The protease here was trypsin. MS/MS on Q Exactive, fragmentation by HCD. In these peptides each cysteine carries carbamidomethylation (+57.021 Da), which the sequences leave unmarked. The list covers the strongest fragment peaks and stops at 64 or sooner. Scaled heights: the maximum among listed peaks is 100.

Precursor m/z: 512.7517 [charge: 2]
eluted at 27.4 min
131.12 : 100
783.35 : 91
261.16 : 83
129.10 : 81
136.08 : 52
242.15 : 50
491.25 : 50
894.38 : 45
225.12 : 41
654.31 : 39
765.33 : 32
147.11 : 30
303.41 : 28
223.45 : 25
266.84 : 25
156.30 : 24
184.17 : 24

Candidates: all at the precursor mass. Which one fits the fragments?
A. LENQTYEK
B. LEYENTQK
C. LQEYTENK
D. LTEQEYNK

Answer: C

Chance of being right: 99%
Peak assignments:
y1-H2O	129.10
Y immonium	136.08
y1	147.11
b2-NH3	225.12
b2	242.15
y2	261.16
y4	491.25
y5	654.31
y6-H2O	765.33
y6	783.35
y7-NH3	894.38